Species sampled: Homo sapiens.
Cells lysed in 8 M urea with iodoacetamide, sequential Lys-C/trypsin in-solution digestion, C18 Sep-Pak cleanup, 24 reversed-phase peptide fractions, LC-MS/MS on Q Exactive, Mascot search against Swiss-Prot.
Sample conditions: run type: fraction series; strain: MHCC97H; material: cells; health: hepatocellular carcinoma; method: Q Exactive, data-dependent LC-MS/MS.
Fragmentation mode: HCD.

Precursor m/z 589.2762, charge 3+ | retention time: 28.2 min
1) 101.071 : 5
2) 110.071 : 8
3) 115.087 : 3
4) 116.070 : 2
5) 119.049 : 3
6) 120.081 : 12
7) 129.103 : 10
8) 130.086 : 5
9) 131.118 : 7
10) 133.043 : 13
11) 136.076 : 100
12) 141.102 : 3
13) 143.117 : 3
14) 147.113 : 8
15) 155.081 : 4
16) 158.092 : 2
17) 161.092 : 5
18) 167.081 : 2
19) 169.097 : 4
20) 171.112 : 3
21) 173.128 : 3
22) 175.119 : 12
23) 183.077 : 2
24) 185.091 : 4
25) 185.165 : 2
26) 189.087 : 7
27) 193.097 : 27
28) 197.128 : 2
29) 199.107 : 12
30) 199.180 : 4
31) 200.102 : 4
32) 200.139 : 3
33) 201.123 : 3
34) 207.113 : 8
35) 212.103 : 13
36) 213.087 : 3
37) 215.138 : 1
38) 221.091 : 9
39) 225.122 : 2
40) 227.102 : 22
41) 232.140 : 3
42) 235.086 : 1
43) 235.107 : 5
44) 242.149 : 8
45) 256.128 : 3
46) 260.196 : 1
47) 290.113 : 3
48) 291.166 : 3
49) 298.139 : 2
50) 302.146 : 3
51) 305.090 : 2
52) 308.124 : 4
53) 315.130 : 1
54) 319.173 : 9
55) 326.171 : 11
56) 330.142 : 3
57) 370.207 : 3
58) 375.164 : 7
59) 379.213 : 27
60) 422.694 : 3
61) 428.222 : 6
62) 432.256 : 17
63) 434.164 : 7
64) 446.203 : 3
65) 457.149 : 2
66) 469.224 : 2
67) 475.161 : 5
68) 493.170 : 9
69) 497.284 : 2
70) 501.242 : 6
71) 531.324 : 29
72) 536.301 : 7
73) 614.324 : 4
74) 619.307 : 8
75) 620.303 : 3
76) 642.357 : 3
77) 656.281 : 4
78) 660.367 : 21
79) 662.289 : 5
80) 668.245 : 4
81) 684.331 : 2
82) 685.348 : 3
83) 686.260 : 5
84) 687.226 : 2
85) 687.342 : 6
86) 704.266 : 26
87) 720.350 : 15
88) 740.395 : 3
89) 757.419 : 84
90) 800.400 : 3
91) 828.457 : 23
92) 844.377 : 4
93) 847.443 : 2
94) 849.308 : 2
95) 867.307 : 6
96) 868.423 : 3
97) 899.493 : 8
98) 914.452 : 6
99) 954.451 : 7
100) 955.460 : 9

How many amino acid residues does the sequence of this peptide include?
Residues: 17.

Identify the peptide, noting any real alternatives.
TSC[Carbamidomethyl]GSPNYAAPEVISGR 0.99

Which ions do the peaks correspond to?
Imm-C(cam) at 133.043 | Imm-Y at 136.076 | AP-CO internal at 141.102 | y1-NH3+ at 158.092 | a2+ at 161.092 | SP-H2O internal at 167.081 | AP internal at 169.097 | IS-CO internal at 173.128 | y1+ at 175.119 | SP internal at 185.091 | b2+ at 189.087 | PE-CO internal at 199.107 | IS internal at 201.123 | YA-CO internal at 207.113 | PN internal at 212.103 | PE internal at 227.102 | y2+ at 232.140 | YA internal at 235.107 | APE internal at 298.139 | y3-NH3+ at 302.146 | SC[Carbamidomethyl]G internal at 305.090 | y3+ at 319.173 | PEV internal at 326.171 | y7-H2O++ at 370.207 | PNY internal at 375.164 | y7++ at 379.213 | y4+ at 432.256 | PNYA internal at 446.203 | b5-H2O+ at 475.161 | b5+ at 493.170 | y5+ at 531.324 | y6-H2O+ at 642.357 | y6+ at 660.367 | b7-H2O+ at 686.260 | b7+ at 704.266 | y7-NH3+ at 740.395 | y7+ at 757.419 | y8+ at 828.457 | y9+ at 899.493